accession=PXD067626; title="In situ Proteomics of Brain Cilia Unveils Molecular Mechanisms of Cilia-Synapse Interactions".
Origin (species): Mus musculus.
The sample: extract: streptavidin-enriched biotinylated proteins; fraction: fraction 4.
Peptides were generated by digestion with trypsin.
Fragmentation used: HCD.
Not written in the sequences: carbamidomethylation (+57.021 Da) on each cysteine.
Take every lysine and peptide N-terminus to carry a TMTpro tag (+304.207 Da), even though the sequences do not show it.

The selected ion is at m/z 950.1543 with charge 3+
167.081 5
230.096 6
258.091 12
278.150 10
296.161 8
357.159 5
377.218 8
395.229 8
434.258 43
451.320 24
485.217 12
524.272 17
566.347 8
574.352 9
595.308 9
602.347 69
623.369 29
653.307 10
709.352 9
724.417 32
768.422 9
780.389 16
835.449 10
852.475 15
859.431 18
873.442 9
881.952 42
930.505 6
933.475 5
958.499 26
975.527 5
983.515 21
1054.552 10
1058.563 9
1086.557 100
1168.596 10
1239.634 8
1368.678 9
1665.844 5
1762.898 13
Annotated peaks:
451.320  y1
566.347  y2
623.369  y3
724.417  y4
852.475  y5
983.515  y6
1054.552  y7
1168.596  y8
1239.634  y9
1368.678  y10
1665.844  y13
1762.898  y14
881.952  y14++
434.258  b1
602.347  b3
859.431  b5
958.499  b6
1086.557  b7
835.449  y5-NH3
873.442  y14-NH3++
574.352  a3
930.505  a6
1058.563  a7
230.096  int(PC-CO)
258.091  int(PC)
278.150  int(PPT-H2O)
296.161  int(PPT)
357.159  int(PCV)
395.229  int(PPTV)
485.217  int(PCVQ)
524.272  int(PPTVE)
595.308  int(PPTVEA)
653.307  int(PAPCVQ)
Rank 1: EPAPCVQPPTVEANAMQTGDK
P(correct): 99%
Modified residues: only the fixed ones
Explained intensity: 91%
Precursor neutral mass: 2847.441 Da
Residues whose order the peaks leave open: P2-A3, P4-C5, P9-V11